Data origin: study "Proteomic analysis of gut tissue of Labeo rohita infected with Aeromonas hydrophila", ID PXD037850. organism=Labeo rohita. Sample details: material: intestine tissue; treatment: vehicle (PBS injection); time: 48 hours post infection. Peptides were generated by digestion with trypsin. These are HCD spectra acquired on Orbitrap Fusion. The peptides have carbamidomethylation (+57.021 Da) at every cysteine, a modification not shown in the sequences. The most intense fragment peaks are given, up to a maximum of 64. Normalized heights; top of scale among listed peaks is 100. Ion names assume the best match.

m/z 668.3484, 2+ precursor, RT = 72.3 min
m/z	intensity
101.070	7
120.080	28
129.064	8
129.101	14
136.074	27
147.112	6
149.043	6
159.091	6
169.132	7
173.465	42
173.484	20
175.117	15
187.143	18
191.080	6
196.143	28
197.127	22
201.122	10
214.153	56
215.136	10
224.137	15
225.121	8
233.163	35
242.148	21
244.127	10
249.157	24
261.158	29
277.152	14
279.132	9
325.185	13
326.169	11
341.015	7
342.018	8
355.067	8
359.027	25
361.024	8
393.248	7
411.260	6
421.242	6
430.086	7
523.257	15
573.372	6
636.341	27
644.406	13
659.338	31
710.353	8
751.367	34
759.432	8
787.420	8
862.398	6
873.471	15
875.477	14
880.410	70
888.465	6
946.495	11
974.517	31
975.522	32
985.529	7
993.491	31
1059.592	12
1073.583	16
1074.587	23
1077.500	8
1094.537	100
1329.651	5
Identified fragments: 175.117 [y1], 523.257 [y4], 636.341 [y5], 751.367 [y6], 880.410 [y7], 993.491 [y8], 1094.537 [y9], 242.148 [b2], 862.398 [y7-H2O], 224.137 [b2-H2O], 225.121 [b2-NH3], 325.185 [b3-H2O], 326.169 [b3-NH3], 101.070 [a1], 214.153 [a2], 659.338 [prec-H2O²⁺], 187.143 [internal IT-CO], 197.127 [internal IT-H2O], 215.136 [internal IT], 249.157 [internal LY-CO], 277.152 [internal LY], 136.074 [imm(Y)]
ID: QITIEDLYNAR, probability 99%
Explained intensity: 50%